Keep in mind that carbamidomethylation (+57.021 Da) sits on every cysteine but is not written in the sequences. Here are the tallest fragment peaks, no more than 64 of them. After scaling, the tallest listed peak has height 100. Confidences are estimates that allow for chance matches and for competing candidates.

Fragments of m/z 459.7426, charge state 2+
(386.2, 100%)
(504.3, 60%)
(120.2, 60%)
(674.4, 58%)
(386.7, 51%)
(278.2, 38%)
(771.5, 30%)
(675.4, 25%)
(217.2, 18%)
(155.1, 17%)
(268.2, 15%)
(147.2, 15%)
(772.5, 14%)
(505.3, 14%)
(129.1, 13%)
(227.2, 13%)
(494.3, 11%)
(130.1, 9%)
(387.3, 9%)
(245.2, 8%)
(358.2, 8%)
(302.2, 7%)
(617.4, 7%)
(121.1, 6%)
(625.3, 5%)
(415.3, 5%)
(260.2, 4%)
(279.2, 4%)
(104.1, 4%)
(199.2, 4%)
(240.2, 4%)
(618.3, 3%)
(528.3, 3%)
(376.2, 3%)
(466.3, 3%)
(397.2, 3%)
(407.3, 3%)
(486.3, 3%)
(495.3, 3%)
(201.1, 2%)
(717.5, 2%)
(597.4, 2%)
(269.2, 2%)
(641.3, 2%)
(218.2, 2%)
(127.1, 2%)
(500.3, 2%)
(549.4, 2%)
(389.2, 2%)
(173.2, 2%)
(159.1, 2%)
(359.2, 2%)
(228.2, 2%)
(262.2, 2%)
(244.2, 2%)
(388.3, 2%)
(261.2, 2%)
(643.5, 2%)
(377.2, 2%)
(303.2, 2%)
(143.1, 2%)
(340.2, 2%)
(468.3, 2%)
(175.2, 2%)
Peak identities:
- 104.1: immonium M
- 129.1: y1-18
- 147.2: y1
- 217.2: a2
- 227.2: b2-18
- 245.2: b2
- 260.2: y2-18
- 278.2: y2
- 302.2: b3
- 386.2: y7^2+
- 389.2: y3-18
- 397.2: b4-18
- 407.3: y3
- 415.3: b4
- 486.3: y4-18
- 494.3: b5-18
- 495.3: b5-18 13C
- 504.3: y4
- 505.3: y4 13C
- 617.4: y5
- 618.3: y5 13C
- 641.3: b6
- 674.4: y6
- 675.4: y6 13C
- 771.5: y7
- 772.5: b7
Top hit: FPGLPEMK - very strong, 99%
Modifications: none
Calculated monoisotopic mass: 917.4681 Da
Matched intensity: 65%
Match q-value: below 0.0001
From protein: Endonuclease GajA/Old nuclease/RecF-like AAA domain-containing protein (Nmar_1398, A9A3N2)
Location: 90-97
Order not fixed by the main ion series: none

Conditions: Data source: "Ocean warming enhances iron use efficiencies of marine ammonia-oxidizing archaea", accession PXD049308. Source organism: Nitrosopumilus maritimus SCM1. Conditions of this sample: strain: SCM1; material: whole cells; medium: trace metal clean medium with 1 mM ammonia. Digestion: trypsin. Spectra from Orbitrap Fusion. Fragment tolerance: 0.5 m/z.